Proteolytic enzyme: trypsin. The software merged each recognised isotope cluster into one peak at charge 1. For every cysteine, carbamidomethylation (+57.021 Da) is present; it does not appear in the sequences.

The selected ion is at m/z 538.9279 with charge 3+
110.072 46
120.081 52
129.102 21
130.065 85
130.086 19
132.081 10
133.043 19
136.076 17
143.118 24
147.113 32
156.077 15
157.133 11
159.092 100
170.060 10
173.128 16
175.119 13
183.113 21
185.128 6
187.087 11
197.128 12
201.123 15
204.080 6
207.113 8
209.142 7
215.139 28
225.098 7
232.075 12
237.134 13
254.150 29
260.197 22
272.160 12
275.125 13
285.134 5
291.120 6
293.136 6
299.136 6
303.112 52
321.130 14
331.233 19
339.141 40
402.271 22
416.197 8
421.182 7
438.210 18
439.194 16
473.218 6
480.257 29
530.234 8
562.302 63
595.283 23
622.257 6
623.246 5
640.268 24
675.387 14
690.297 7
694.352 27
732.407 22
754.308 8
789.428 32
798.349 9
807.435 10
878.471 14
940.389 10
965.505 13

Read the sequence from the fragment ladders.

The precursor at m/z 538.9279, charge 3+, has a neutral mass of 1613.762 Da.

y ions, from the C-terminus, starting at water plus a proton (19.018):
y1 147.113: +128.095 = K
y2 260.197: +113.084 = L/I
y3 331.233: +71.036 = A
y4 402.271: +71.038 = A
y5 562.302: +160.031 = C(+57.02)
y6 675.387: +113.085 = L/I
y7 732.407: +57.020 = G
y8 789.428: +57.021 = G
From the last y ion to the intact peptide (MH+): 825.34 = residues not identified by this step

b series (read from the N-terminus; start 1.007, a proton):
b ion 339.141: +338.134 = residues not identified by this step
b ion 438.210: +99.069 = V
b ion 640.268: +202.058 = perhaps A + M, or D + S (order unknown)
b ion 940.389: +300.121 = perhaps H + Y, or N + W (order unknown)

Joining the ladders at b 640.268 and y 789.428: 186.08 = W

These singly charged ions give only part of the sequence: [338.134]V[202.058]WGGLCAALK. Read L as L or I.

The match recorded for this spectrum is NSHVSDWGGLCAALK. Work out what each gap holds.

338.134 = NSH (calculated 338.134)
202.058 = SD (calculated 202.059)
The peptide's calculated mass is 1613.762 Da.

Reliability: 0.99
Ion assignments:
immonium H: 110.07
y1-H2O: 129.10
y1-NH3: 130.09
immonium C(cam): 133.04
y1: 147.11
AL-CO internal: 157.13
immonium W: 159.09
AL internal: 185.13
CA-CO internal: 204.08
SH internal: 225.10
CA internal: 232.08
HV internal: 237.13
y2: 260.20
CAA internal: 303.11
b3-H2O: 321.13
y3: 331.23
b3: 339.14
y4: 402.27
LCAA internal: 416.20
b4-NH3: 421.18
b4: 438.21
HVSD internal: 439.19
y5: 562.30
b6-H2O: 622.26
b6-NH3: 623.25
b6: 640.27
y6: 675.39
y7: 732.41
y8: 789.43
b9: 940.39